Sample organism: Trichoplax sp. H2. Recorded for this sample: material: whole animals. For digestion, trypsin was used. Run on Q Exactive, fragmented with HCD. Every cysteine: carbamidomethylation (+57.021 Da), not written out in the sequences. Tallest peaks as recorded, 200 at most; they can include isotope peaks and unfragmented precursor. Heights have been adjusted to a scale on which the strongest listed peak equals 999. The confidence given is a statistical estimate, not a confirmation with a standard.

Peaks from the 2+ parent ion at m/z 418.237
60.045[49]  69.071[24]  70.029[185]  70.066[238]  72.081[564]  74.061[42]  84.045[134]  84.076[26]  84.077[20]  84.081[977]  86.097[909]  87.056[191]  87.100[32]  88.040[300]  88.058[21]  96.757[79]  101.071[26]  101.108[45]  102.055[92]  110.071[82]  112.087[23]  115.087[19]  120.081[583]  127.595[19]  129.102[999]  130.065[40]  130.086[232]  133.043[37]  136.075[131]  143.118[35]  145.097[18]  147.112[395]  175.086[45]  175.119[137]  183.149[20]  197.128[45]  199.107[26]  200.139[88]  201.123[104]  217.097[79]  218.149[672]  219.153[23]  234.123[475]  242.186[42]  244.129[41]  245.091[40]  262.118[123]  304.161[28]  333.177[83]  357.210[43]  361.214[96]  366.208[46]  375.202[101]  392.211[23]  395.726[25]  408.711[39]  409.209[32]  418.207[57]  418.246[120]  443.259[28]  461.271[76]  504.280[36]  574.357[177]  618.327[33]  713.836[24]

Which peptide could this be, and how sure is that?
NFLKDAK
Reliability: confident, 99%
Could also be: -

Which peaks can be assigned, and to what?
y1 147.112 | y2 218.149 | y3 333.177 | y4 461.271 | y5 574.357 | y6(2+) 361.214 | b2 262.118 | b3 375.202 | b5 618.327 | y1-H2O 129.102 | y1-NH3 130.086 | y2-H2O 200.139 | y2-NH3 201.123 | y4-H2O 443.259 | b2-NH3 245.091 | a1 87.056 | a2 234.123 | int LK 242.186 | int KD 244.129 | int LKD 357.210 | int FLKD 504.280 | K-NH3 immonium 84.081 | L/I immonium 86.097 | D immonium 88.040 | K immonium 101.108 | F immonium 120.081 | L/I immonium iso1 87.100 | a1 iso1 88.058 | y2 iso1 219.153

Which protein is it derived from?
Clathrin heavy chain (TRIADDRAFT_51044, B3SAN9, Trichoplax adhaerens), residues 763 to 769.

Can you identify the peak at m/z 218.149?
m/z 218.149, ion y2, the last 2 residues (AK), charge 1+.